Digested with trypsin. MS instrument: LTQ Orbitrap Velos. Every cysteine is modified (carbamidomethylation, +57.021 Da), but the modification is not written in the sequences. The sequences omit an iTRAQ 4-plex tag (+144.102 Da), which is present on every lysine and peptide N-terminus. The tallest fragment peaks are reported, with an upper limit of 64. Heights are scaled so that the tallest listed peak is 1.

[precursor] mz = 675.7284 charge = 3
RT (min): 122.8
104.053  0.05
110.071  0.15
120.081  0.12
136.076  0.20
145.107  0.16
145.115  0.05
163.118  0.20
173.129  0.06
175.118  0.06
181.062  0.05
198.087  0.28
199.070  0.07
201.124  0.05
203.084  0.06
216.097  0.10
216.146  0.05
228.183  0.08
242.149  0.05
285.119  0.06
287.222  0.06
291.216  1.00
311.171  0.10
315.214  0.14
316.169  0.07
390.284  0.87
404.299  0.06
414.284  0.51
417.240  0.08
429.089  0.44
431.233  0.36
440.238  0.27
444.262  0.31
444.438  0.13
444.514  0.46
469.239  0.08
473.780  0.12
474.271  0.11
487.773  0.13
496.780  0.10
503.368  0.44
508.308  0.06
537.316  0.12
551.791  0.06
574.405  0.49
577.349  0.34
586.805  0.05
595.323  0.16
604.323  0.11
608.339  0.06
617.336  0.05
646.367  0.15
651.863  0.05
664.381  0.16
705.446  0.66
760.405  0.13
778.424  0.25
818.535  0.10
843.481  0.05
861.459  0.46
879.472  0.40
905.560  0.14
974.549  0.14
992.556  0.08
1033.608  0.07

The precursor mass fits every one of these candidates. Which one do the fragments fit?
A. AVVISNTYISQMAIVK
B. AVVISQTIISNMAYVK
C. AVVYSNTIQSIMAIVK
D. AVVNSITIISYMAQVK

Answer: C
Matched b and y ions stand at 10 for A, 5 for B, 15 for C and 5 for D.

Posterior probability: 99%
Matched peaks: y1 = 291.22; y2 = 390.28; y3 = 503.37; y4 = 574.41; y5 = 705.45; y6 = 818.54; y7 = 905.56; b1 = 216.15; b2 = 315.21; b3 = 414.28; b4 = 577.35; b5 = 664.38; b6 = 778.42; b7 = 879.47; b8 = 992.56; y8-H2O 2+ = 508.31; b5-H2O = 646.37; b6-H2O = 760.41; b7-H2O = 861.46; b8-H2O = 974.55; a2 = 287.22; internal SI-CO = 173.13; internal NT-H2O = 198.09; internal SI = 201.12; internal MA = 203.08; internal NT = 216.10; internal IQ = 242.15; internal IMA = 316.17; imm M = 104.05; imm Y = 136.08